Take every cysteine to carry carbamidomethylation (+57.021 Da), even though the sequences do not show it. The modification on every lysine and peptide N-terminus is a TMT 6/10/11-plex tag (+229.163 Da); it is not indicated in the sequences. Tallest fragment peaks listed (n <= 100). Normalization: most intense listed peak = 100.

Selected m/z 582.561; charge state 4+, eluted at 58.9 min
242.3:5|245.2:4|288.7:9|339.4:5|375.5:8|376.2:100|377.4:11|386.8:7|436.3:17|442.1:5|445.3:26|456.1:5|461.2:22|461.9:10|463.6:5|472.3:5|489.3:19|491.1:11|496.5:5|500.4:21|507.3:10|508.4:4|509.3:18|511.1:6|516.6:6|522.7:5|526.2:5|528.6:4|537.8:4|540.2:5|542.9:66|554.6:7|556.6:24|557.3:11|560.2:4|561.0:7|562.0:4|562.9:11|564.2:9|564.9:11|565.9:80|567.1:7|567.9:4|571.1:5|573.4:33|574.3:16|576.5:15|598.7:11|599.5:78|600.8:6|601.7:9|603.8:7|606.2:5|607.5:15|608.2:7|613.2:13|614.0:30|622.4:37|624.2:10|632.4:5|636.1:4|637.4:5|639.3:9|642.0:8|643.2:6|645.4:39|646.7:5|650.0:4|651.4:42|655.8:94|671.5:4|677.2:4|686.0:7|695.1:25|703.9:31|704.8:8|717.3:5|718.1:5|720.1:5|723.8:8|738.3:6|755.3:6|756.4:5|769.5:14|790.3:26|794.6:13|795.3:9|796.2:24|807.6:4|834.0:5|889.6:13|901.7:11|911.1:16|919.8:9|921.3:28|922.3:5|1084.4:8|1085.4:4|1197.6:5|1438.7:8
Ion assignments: 376.2 is y1 +K, 489.3 is y2 +I, 245.2 is y2^2, 576.5 is y3 +S, 288.7 is y3^2, 889.6 is y6 +PDT, 509.3 is y7^2 +Q, 565.9 is y8^2 +I, 622.4 is y9^2 +L, 703.9 is y10^2 +Y, 769.5 is y11^2 +M, 834.0 is y12^2 +E, 790.3 is b6, 921.3 is b7 +M, 461.2 is b7^2, 1084.4 is b8 +Y, 542.9 is b8^2, 1197.6 is b9 +L, 599.5 is b9^2, 655.8 is b10^2 +I, 1438.7 is b11 +Q, 919.8 is b15^2, 472.3 is y2-NH3, 695.1 is y10-H2O^2, 911.1 is b15-H2O^2, 445.3 is a3 or y6^2, 922.3 is b7 iso1, 1085.4 is b8 iso1
First choice: GGETSEMYLIQPDTSIK 99%
Calculated monoisotopic mass: 2326.2132 Da
Matched intensity: 53%
Bond coverage: 10 of 16
Protein match: Fibrinogen beta chain (Fgb, Q8K0E8)
Residues: 238-254

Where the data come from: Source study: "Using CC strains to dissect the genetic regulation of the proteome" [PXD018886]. Sample: Mus musculus. Liver proteomes from male and female mice of 58 Collaborative Cross inbred strains were profiled to study genetic and sex regulation of protein abundance and map protein QTLs. Samples were multiplexed in twelve TMT11plex sets with a pooled reference channel, each fractionated before LC-MS/MS. The proteins underwent trypsin digestion. Recorded with CID fragmentation (instrument: Orbitrap Fusion Lumos). Low-resolution MS/MS; allow 0.5 m/z on fragment masses.